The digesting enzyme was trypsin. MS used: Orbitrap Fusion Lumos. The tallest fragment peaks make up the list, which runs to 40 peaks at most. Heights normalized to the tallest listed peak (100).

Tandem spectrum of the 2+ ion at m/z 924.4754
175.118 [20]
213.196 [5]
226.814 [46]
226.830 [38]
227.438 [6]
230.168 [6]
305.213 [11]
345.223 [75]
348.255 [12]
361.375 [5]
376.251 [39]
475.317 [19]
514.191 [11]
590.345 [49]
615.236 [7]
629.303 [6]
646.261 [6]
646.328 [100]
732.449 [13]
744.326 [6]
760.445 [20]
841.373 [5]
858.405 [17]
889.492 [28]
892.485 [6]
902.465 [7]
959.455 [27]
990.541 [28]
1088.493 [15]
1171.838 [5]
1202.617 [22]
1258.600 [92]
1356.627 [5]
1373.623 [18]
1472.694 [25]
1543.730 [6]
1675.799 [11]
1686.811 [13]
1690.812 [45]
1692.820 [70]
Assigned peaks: y1 +R (175.118), y3 +AV (345.223), y5 +WD (646.328), y7 +PD (858.405), y8 +T (959.455), y9 +E (1088.493), y11 +GI (1258.600), y12 +D (1373.623), y13 +V (1472.694), b1 +[+304.2071]-A (376.251), b2 +V (475.317), b3 +D (590.345), b5 +GI (760.445), b6 +E (889.492), b7 +T (990.541), b9 +PD (1202.617), y5-NH3 (629.303), y6-NH3 (744.326), y7-NH3 (841.373), a1 (348.255), a5 (732.449), int. PDWD (514.191), intact tag (305.213)
Possible identities:
1. [+304.2071]-AVDGIETPDWDAVR, 99%
PTMs: a TMTpro tag on the N-terminus
Theoretical neutral mass: 1846.9386 Da
Mass error: -1.3 ppm
Intensity explained: 70%
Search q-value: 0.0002
Precursor neutral mass: 1846.936 Da